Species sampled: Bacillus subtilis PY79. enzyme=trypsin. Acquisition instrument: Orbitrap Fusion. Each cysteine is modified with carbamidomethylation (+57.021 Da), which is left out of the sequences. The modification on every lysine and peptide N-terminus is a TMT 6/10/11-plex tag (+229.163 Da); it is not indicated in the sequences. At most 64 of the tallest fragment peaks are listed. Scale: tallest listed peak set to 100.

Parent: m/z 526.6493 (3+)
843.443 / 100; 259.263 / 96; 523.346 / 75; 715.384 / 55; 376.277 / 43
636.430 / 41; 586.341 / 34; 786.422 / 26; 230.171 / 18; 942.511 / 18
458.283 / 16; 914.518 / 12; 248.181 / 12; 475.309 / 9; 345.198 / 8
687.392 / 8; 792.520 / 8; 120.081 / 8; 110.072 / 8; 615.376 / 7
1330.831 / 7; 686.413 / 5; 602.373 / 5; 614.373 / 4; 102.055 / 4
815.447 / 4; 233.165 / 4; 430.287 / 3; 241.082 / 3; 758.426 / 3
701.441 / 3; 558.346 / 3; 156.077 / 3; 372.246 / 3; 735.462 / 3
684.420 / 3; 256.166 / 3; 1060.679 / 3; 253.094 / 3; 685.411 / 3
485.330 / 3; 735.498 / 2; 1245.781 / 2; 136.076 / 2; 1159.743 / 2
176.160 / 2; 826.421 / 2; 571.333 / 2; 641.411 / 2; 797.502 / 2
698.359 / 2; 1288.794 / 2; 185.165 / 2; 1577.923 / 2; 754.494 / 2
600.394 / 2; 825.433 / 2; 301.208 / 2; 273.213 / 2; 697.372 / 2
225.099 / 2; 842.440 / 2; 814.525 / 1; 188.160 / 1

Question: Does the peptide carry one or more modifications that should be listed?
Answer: No, none to report.

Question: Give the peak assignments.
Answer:
376.28,y1 +K
523.35,y2 +F
636.43,y3 +L
735.50,y4 +V
792.52,y5 +G
345.20,b1 +D
458.28,b2 +L
586.34,b3 +Q
715.38,b4 +E
786.42,b5 +A
843.44,b6 +G
942.51,b7 +V
697.37,b4-H2O
698.36,b4-NH3
825.43,b6-H2O
826.42,b6-NH3
430.29,a2
558.35,a3
687.39,a4
758.43,a5
815.45,a6
914.52,a7
102.06,E immonium
120.08,F immonium
230.17,whole tag

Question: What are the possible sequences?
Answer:
  DLQEAGVLFK | 99%

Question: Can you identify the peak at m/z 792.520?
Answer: m/z 792.520 is labelled y5, which refers to the last 5 residues (GVLFK), charge 1+.

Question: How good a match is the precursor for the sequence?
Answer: Computed m/z 526.6483, giving +1.9 ppm error.

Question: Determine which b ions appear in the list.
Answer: b1, b2, b3, b4, b5, b6 and b7.